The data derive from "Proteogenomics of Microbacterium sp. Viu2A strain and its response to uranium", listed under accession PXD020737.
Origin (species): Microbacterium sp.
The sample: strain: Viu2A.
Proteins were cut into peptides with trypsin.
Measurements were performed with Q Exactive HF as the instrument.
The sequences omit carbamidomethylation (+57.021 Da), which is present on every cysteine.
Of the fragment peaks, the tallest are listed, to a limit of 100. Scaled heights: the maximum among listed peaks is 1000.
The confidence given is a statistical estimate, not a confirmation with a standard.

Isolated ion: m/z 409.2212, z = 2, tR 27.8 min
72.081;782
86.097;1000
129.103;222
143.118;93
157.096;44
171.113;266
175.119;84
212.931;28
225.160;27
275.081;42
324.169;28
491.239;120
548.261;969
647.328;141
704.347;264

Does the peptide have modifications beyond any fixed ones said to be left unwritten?
No modification to report.

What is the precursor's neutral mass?
Multiplying (m/z − 1.00728) by 2 gives a neutral mass of 816.428 Da.

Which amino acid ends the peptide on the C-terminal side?
Arginine [R].

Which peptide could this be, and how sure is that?
LGVGGCVR (high, 99%)

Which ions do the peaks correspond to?
72.081: immonium V; 86.097: immonium L/I; 129.103: internal GV-CO; 143.118: a(2); 157.096: internal GV; 171.113: b(2); 175.119: y(1); 275.081: internal GGC; 324.169: y(6)(2+); 491.239: y(4); 548.261: y(5); 647.328: y(6); 704.347: y(7)